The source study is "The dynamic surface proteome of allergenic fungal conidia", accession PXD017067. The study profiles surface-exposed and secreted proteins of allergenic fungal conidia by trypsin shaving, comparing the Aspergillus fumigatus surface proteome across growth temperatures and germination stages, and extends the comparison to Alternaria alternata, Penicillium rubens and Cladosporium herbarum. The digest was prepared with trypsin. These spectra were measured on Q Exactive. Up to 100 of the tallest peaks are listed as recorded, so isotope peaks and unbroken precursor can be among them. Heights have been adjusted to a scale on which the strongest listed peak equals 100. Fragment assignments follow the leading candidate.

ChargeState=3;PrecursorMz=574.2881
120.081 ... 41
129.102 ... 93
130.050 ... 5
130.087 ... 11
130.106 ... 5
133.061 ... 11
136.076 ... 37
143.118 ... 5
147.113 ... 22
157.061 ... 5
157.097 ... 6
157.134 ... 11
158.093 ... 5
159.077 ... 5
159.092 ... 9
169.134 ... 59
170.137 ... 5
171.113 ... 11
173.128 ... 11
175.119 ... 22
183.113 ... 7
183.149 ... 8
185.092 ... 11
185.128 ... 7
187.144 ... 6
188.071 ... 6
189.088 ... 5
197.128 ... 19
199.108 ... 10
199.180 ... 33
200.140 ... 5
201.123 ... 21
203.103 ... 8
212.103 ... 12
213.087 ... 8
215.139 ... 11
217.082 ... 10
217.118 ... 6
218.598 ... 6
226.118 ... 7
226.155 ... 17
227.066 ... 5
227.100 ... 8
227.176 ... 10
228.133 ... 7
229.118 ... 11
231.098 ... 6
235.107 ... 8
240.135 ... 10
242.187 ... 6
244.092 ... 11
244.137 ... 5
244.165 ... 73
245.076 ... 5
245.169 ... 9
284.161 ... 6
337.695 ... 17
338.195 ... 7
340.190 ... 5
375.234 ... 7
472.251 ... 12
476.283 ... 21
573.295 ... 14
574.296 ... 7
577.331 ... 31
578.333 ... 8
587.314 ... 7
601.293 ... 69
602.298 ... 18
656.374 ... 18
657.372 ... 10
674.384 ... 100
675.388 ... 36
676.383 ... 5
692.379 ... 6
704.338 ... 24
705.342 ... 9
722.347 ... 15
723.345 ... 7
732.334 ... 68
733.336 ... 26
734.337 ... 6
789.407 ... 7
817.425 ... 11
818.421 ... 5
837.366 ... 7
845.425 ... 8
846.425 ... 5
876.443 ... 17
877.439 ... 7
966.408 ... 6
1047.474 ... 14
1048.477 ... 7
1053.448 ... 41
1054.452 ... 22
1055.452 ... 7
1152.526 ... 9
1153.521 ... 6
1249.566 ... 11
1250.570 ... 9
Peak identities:
175.119: y1+ +R
375.234: y3+ +SI
476.283: y4+ +T
577.331: y5+ +T
674.384: y6+ +P
337.695: y6++
789.407: y7+ +D
876.443: y8+ +S
244.137: b2+ +SR
472.251: b4+ +VE
601.293: b5+ +E
732.334: b6+ +M
845.425: b7+ +I
1047.474: b9+ +SD
158.093: y1-NH3+
656.374: y6-H2O+
573.295: a5+
704.338: a6+
817.425: a7+
338.195: y6++ iso1
574.296: a5+ iso1
578.333: y5+ iso1
602.298: b5+ iso1
657.372: y6-H2O+ iso1
675.388: y6+ iso1
705.342: a6+ iso1
733.336: b6+ iso1
734.337: b6+ iso2
818.421: a7+ iso1
846.425: b7+ iso1
877.439: y8+ iso1
1048.477: b9+ iso1
Top candidate: SRVEEMISDPTTSIR
Conf.: confident, 99%
Runners-up: n/a
Mods: none
Formula: C70H121N21O27S
Theoretical neutral mass: 1719.8461 Da
Mass error: -2.1 ppm
Matched intensity: 41%
Bonds covered: 11 of 14
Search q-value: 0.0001
Source protein: non-chaperonin molecular chaperone ATPase (AA0117_g8627, A0A177DPM7)
Residues: 552-566
Observed mass: 1719.842 Da